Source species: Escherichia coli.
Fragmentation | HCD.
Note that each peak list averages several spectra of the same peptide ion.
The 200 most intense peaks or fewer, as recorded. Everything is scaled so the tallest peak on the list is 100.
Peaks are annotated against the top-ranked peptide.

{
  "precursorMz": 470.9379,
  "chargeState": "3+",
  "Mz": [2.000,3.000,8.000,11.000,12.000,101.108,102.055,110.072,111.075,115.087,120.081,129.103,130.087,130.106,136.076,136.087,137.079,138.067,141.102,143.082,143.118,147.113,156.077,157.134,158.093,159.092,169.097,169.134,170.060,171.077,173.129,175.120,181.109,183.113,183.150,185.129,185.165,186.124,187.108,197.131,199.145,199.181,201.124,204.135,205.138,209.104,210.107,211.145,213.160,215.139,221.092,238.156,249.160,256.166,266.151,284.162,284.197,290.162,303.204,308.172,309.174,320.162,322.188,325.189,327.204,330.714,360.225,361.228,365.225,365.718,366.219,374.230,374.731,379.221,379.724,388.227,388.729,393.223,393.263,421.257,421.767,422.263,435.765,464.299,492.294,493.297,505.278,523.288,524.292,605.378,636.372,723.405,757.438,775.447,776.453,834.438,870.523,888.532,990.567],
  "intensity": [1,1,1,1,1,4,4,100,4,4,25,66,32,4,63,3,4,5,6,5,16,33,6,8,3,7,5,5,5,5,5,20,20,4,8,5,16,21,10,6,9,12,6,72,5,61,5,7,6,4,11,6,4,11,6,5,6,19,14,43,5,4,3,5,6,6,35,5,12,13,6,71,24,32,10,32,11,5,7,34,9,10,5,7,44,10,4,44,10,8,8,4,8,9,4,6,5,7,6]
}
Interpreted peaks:
| m/z | ion |
|---|---|
| 101.108 | immonium K |
| 129.103 | y1-H2O |
| 130.087 | y1-NH3 |
| 130.106 | y1-H2O 13C |
| 136.076 | immonium Y |
| 137.079 | immonium Y 13C |
| 147.113 | y1 |
| 186.124 | y2-H2O |
| 187.108 | y2-NH3 |
| 204.135 | y2 |
| 205.138 | y2 13C |
| 221.092 | b2 |
| 284.197 | int LLG |
| 303.204 | y3 |
| 320.162 | int YGV |
| 360.225 | y4 |
| 361.228 | y4 13C |
| 523.288 | y5 |
| 524.292 | y5 13C |
Suggested sequence: GYIGTLLLGYGVGK
Confidence: more likely than not, 75%
Other candidates: GYIGTLLGLYGVGK [less likely, 10%]
These differ by one swap of neighbours.